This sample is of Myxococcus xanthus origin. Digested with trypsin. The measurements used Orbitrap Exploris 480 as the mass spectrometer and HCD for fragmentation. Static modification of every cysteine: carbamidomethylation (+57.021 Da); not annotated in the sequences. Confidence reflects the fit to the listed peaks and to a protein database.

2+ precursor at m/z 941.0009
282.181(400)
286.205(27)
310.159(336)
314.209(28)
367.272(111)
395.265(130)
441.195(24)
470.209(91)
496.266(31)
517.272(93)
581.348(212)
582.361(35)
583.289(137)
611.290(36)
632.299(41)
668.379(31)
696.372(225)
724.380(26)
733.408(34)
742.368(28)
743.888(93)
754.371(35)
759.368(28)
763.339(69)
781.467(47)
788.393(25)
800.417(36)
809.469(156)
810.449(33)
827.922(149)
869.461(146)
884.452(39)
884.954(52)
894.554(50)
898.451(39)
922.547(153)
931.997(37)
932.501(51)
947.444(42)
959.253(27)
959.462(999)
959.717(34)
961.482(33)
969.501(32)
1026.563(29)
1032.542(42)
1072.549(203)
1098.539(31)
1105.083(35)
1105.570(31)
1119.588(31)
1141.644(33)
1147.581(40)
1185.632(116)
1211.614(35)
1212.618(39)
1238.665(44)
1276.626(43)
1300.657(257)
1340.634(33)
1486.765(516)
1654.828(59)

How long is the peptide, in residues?
Length: 14 residues.

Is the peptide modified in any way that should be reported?
Yes, the peptide carries biotinylation on K3.

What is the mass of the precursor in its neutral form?
Using (m/z − 1.00728) × 2, the mass is 1879.987 Da.

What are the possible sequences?
LLK[Biotin]DLLPVMDNLDR (good)

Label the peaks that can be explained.
470.209  internal K[Biotin]D
517.272  y4
581.348  b3
583.289  internal LK[Biotin]D
632.299  y5
668.379  a4
696.372  b4
763.339  y6
781.467  a5
809.469  b5
827.922  y12 2+
884.452  y13 2+
884.954  y13 2+ isotope
894.554  a6
922.547  b6
931.997  parent-H2O 2+
932.501  parent-NH3 2+
959.462  y8
1072.549  y9
1185.632  y10
1300.657  y11
1654.828  y12

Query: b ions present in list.
b3, b4, b5 and b6.